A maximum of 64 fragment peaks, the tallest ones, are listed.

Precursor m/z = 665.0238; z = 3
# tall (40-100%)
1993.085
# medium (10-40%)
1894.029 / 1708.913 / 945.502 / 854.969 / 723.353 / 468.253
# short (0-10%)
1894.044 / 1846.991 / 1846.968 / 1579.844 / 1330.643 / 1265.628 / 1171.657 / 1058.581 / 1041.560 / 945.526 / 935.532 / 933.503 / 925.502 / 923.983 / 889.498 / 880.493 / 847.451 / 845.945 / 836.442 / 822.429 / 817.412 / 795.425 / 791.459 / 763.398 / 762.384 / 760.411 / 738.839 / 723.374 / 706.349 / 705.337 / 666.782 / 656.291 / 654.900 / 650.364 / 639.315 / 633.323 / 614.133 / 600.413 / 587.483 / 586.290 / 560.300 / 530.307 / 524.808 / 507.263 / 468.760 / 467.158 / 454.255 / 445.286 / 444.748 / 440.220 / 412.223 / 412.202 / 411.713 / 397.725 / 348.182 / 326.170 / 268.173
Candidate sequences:
1. (cam)-VKEGDHVIIGQC(cam)RPLSK (prob. 0.65)
2. VK(cam)EGDHVIIGQC(cam)RPLSK (prob. 0.20)
Source protein: Small ribosomal subunit protein uS17x (RPS11C, P42733) | Species: Arabidopsis thaliana
Labelled peaks (top candidate): 760.411 y6, 444.748 y7 2+, 945.502 y8, 1058.581 y9, 1171.657 y10, 1579.844 y14, 1708.913 y15, 586.290 b5, 723.353 b6, 411.713 b7 2+, 468.253 b8 2+, 1846.968 b16, 923.983 b16 2+, 1041.560 y9-NH3, 845.945 y15-H2O 2+, 705.337 b6-H2O, 1993.085 parent

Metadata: The sample derives from Arabidopsis thaliana. Conditions of this sample: material: seedlings; time: 10 days; extract: anti-GFP immunoprecipitation. Enzyme: trypsin. Instrument: timsTOF Pro, CID.